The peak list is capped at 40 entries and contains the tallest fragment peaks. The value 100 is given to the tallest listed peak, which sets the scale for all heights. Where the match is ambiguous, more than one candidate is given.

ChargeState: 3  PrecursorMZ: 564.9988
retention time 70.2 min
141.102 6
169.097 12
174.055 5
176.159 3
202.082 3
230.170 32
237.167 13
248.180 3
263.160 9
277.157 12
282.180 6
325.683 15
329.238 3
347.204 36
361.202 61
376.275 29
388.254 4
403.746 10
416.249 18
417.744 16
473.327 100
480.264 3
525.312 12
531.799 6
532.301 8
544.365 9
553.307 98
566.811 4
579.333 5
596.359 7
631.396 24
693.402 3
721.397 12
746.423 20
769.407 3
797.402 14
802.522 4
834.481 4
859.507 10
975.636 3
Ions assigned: 141.102 is int(PA-CO), 169.097 is int(PA), 230.170 is tag ion, 237.167 is y2(2+), 277.157 is b2(2+), 282.180 is int(PAI), 325.683 is b3(2+), 361.202 is b4(2+), 376.275 is y1, 388.254 is a1, 416.249 is b1, 417.744 is b5(2+), 473.327 is y2, 525.312 is a2, 531.799 is b7(2+), 544.365 is y3, 553.307 is b2, 631.396 is y4, 693.402 is a4, 721.397 is b4, 746.423 is y5, 834.481 is b5, 859.507 is y6
Possible peptides:
- (tmt)-WHPAILDSAPK(tmt) (firm, 99%)
Chemical formula: C74[13C]8H127N17[15N]2O19; Precursor mass error: -1.1 ppm; Backbone bonds with an ion: 10 of 10; Source protein: Probable oligoribonuclease (CG10214, Q9VCI0); Species: Drosophila melanogaster; Precursor neutral mass: 1691.975 Da

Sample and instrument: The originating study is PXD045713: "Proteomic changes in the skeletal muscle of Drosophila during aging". Material from Drosophila melanogaster was analysed. Sample conditions: run type: fraction series; strain: w1118; material: thorax (skeletal muscle), male; mixed conditions: age 1 week and 8 weeks; fraction: 5. Proteolytic enzyme: trypsin. The fragmentation method was HCD, and the measurements were made on Orbitrap Fusion.